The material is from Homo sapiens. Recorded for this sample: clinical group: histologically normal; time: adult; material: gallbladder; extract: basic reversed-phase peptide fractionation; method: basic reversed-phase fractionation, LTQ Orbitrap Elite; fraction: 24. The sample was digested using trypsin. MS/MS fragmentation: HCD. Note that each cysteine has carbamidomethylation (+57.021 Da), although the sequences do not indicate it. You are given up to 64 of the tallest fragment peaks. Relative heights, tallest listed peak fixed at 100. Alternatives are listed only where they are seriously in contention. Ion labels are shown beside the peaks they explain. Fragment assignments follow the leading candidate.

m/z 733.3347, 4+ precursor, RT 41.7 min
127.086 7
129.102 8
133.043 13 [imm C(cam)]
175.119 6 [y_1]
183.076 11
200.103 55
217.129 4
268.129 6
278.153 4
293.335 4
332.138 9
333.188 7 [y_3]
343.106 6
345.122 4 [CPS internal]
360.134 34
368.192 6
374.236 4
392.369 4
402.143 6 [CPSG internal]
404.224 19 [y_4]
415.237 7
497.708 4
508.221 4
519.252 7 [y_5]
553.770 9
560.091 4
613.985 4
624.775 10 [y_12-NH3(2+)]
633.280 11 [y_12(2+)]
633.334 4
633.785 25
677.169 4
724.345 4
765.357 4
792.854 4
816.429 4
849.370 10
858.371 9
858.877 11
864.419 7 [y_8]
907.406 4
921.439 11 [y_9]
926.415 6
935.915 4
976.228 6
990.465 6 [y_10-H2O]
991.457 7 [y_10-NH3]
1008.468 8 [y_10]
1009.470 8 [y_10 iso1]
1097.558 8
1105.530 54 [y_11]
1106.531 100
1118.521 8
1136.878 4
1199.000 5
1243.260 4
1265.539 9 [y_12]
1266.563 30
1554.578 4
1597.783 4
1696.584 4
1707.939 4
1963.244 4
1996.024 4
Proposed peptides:
- (+43.01)-NGLCVNTRGSFKCQCPSGMTLDATGR, 0.90
Backbone bonds with an ion: 9 of 25; Observed mass: 2929.310 Da; Order not shown by the fragments: N1-Q14, M19-L21, T24-G25